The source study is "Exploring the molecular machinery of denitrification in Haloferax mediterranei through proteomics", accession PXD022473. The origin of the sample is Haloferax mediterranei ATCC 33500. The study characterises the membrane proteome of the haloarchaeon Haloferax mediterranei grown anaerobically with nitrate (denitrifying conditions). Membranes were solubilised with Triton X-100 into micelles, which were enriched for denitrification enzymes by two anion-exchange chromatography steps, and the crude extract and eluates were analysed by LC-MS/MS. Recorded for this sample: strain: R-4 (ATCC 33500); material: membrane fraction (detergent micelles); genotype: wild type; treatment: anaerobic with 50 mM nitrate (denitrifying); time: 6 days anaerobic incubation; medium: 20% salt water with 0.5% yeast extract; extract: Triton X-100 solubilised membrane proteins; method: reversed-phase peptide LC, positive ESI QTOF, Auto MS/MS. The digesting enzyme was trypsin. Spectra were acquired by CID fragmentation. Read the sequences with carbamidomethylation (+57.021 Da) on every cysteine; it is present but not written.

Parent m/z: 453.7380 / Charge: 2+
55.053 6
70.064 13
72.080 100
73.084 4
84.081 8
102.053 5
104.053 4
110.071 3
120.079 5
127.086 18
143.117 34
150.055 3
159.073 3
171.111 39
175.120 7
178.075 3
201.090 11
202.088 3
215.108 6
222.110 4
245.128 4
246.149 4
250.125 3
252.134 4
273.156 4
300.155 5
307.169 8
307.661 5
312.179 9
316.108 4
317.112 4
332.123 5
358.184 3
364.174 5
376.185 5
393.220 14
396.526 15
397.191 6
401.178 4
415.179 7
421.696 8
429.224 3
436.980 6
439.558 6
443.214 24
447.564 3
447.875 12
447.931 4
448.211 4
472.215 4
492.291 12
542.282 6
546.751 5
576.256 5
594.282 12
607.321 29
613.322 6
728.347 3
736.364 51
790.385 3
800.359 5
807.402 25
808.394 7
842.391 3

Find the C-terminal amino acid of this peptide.
Arginine, written R.

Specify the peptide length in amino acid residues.
Residue count: 8.

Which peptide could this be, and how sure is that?
VAEDVFAR 99%

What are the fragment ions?
ion	m/z
y1	175.12
y3	393.22
y4	492.29
y5	607.32
y6	736.36
y7	807.40
b2	171.11
b3	300.16
b4	415.18
y7-NH3	790.39
a2	143.12
imm V	72.08
imm E	102.05
imm F	120.08
imm V isotope	73.08

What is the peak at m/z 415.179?
m/z 415.179: b4, the first 4 residues (VAED), charge 1+.